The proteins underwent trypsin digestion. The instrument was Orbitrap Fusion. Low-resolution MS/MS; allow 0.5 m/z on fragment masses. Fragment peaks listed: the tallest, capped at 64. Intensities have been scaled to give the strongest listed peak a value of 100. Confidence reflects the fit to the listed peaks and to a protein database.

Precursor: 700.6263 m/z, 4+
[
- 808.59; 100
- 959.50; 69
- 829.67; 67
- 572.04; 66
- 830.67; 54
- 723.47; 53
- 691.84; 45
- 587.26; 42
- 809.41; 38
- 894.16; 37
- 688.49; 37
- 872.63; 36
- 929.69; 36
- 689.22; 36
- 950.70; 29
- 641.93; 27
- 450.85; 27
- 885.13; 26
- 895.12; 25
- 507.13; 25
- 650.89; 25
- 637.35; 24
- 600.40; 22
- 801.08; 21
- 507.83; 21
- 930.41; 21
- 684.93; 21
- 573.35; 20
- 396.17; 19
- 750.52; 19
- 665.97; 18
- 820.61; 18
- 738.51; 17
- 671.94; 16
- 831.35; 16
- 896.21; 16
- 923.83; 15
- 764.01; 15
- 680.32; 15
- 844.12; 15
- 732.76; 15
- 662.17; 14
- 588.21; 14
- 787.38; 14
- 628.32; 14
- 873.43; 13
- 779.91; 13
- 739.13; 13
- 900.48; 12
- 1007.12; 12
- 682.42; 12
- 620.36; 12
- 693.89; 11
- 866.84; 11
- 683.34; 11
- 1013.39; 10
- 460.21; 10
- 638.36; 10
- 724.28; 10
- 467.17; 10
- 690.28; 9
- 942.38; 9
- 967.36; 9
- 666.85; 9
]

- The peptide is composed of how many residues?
  27 residues in total.

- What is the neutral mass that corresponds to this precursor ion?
  2798.476 Da, from (m/z − 1.00728) × 4.

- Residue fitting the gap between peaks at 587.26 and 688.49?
  Taking the difference yields 101.23, in agreement with threonine (T), residue mass 101.05.

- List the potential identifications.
  ALNDHHVLLEGTLLKPNM[Oxidation]VTPGSGAAK [confident]

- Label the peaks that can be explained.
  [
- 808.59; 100 ?
- 959.50; 69 ?
- 829.67; 67 y17++
- 572.04; 66 b10++
- 830.67; 54 ?
- 723.47; 53 ?
- 691.84; 45 ?
- 587.26; 42 y7+
- 809.41; 38 ?
- 894.16; 37 y18++
- 688.49; 37 y8+
- 872.63; 36 y25+++ or a8+
- 929.69; 36 ?
- 689.22; 36 ?
- 950.70; 29 y19++
- 641.93; 27 ?
- 450.85; 27 b8++
- 885.13; 26 ?
- 895.12; 25 ?
- 507.13; 25 ?
- 650.89; 25 b12++
- 637.35; 24 y13++
- 600.40; 22 b11++
- 801.08; 21 y16++
- 507.83; 21 ?
- 930.41; 21 ?
- 684.93; 21 ?
- 573.35; 20 ?
- 396.17; 19 ?
- 750.52; 19 y15++ or y22+++
- 665.97; 18 ?
- 820.61; 18 ?
- 738.51; 17 ?
- 671.94; 16 ?
- 831.35; 16 ?
- 896.21; 16 ?
- 923.83; 15 ?
- 764.01; 15 b14++
- 680.32; 15 ?
- 844.12; 15 ?
- 732.76; 15 ?
- 662.17; 14 ?
- 588.21; 14 y7+ 13C
- 787.38; 14 b7+ or y9+
- 628.32; 14 ?
- 873.43; 13 ?
- 779.91; 13 ?
- 739.13; 13 ?
- 900.48; 12 b8+
- 1007.12; 12 y20++ or b18++
- 682.42; 12 ?
- 620.36; 12 ?
- 693.89; 11 y14++
- 866.84; 11 ?
- 683.34; 11 ?
- 1013.39; 10 ?
- 460.21; 10 ?
- 638.36; 10 ?
- 724.28; 10 ?
- 467.17; 10 ?
- 690.28; 9 ?
- 942.38; 9 ?
- 967.36; 9 ?
- 666.85; 9 ?
]

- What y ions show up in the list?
  y7, y8, y13, y14, y16, y17, y18 and y19.

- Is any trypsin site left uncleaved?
  No.

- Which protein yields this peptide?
  Fructose-bisphosphate aldolase (KP509_28G014000, A0A8T2R9S8), residues 211 to 237.

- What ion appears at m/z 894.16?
  m/z 894.16 is labelled y18++, which refers to the last 18 residues (EGTLLKPNMVTPGSGAAK), charge 2+.